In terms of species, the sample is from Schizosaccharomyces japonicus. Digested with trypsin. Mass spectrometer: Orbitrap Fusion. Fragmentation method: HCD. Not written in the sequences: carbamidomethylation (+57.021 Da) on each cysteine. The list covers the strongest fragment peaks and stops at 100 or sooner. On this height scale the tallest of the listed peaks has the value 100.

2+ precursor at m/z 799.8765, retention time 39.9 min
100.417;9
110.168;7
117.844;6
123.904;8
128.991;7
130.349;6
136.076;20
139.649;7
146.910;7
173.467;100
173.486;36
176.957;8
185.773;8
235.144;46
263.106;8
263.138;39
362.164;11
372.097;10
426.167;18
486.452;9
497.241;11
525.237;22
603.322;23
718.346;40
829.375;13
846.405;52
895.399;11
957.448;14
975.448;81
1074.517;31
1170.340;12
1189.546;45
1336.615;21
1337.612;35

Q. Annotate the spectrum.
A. {"603.32": "y6", "718.35": "y7 +D", "846.41": "y8 +Q", "975.45": "y9 +E", "1074.52": "y10 +V", "1189.55": "y11 +D", "1336.62": "y12 +F", "263.14": "b2 +VY", "525.24": "b4 +FD", "829.38": "y8-NH3", "957.45": "y9-H2O", "235.14": "a2", "497.24": "a4", "426.17": "int YFD", "136.08": "Imm-Y"}

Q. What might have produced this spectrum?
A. VYFDVEQDGNSLGR
Confidence: 99%
Alternatives: nothing close

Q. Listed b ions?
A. b2 and b4.

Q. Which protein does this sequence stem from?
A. Peptidyl-prolyl cis-trans isomerase (cyp4, B6K2E5), residues 29 to 42.

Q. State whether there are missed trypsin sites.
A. Zero missed sites.